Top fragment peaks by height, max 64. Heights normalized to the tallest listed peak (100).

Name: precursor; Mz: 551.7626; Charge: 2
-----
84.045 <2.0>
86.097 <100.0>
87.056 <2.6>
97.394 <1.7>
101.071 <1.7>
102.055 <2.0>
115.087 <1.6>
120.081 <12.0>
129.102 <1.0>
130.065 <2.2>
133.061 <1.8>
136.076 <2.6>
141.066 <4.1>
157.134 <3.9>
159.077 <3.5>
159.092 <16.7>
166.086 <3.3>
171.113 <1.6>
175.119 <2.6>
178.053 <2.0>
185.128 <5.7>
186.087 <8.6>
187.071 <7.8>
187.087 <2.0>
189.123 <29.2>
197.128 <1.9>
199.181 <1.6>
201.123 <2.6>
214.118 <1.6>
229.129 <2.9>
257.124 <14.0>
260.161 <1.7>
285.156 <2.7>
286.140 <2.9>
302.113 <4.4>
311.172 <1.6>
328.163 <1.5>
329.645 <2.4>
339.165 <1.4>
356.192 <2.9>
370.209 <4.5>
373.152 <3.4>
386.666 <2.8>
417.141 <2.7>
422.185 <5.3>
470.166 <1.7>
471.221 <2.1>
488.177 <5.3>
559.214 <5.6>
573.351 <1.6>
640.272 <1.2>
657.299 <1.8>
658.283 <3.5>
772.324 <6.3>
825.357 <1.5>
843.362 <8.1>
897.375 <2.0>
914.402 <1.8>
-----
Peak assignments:
ion	m/z
Imm-L/I	86.097
Imm-N	87.056
int(AI-CO)	157.134
a2	159.077
Imm-W	159.092
y2-H2O	171.113
int(AI)	185.128
int(NA)	186.087
b2	187.071
y2	189.123
int(VN)	214.118
int(NAA)	257.124
y3	260.161
int(AVN)	285.156
int(DAV)	286.140
int(DW)	302.113
int(AVNA)	356.192
int(NAAI)	370.209
b3	373.152
int(DWD)	417.141
b4-H2O	470.166
b4	488.177
b5	559.214
b6-H2O	640.272
b6	658.283
b7	772.324
b8-H2O	825.357
b8	843.362
b9-NH3	897.375
b9	914.402
Likeliest peptide: ADWDAVNAAIG (prob. 0.99)
Chemical formula: C48H71N13O17
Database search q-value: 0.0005

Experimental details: The protease here was trypsin. Instrument used: Q Exactive. Fragmentation used: HCD.